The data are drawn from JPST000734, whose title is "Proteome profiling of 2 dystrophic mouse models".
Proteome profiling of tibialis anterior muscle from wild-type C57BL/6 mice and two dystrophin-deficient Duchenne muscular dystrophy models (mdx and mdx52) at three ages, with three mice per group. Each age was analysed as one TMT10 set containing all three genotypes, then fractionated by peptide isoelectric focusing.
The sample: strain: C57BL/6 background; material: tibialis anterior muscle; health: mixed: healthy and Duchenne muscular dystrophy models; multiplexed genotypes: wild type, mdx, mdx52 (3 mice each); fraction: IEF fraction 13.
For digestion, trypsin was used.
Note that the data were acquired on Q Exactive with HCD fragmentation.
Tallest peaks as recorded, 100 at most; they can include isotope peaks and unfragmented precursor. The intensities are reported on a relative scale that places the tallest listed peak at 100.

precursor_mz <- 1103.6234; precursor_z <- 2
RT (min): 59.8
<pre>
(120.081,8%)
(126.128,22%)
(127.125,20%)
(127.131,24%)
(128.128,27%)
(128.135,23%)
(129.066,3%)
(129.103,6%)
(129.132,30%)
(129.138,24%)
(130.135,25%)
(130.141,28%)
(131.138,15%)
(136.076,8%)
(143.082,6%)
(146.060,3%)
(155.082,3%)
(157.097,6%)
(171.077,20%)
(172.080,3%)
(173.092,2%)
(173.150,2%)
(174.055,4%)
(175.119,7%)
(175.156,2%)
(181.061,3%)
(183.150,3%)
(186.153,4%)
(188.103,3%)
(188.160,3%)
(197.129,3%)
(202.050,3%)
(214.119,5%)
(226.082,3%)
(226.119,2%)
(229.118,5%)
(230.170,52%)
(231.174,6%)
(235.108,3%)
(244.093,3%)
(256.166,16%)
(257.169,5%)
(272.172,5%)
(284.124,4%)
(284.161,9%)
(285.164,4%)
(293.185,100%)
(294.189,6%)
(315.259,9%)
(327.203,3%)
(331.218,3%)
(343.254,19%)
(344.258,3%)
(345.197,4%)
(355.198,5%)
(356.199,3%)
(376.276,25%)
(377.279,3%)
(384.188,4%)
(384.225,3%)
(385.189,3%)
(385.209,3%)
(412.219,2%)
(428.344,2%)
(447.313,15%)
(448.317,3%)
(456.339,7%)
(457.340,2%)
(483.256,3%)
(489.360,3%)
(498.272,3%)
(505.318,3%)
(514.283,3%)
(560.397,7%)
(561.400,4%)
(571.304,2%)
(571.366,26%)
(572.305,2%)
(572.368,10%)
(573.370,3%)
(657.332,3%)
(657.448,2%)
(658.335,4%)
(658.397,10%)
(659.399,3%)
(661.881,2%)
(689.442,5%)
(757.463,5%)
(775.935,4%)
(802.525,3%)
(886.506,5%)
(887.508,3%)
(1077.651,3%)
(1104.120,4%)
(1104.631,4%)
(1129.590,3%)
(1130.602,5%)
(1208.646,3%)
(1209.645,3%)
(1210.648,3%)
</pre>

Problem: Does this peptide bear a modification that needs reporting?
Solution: Yes, specifically a TMT 6/10/11-plex tag on the N-terminus and a TMT 6/10/11-plex tag on K15.

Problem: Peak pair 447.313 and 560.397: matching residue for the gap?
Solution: The gap is 113.084, which matches leucine or isoleucine (L/I), residue mass 113.084.

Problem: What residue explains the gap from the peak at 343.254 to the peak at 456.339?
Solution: With a residue mass of 113.084, leucine or isoleucine (L/I) matches the gap of 113.085.

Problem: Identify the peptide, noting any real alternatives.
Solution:
- (+229.16)-LLDSVEQDFQLEIAK(+229.16) [near certain]

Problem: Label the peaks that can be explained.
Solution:
- 230.170: whole tag
- 129.132: tag reporter
- 130.141: tag reporter
- 128.128: tag reporter
- 571.366: b3
- 376.276: y1
- 130.135: tag reporter
- 129.138: tag reporter
- 127.131: tag reporter
- 128.135: tag reporter
- 126.128: tag reporter
- 127.125: tag reporter
- 343.254: b1
- 447.313: y2
- 131.138: tag reporter
- 572.368: b3 isotope
- 658.397: b4
- 315.259: a1
- 120.081: imm(F)
- 560.397: y3
- 456.339: b2
- 231.174: whole tag isotope
- 757.463: b5
- 886.506: b6
- 689.442: y4
- 561.400: y3 isotope
- 377.279: y1 isotope
- 659.399: b4 isotope
- 344.258: b1 isotope
- 1129.590: b8
- 802.525: y5
- 887.508: b6 isotope
- 573.370: b3 2nd isotope
- 1077.651: y7
- 448.317: y2 isotope
- 428.344: a2
- 457.340: b2 isotope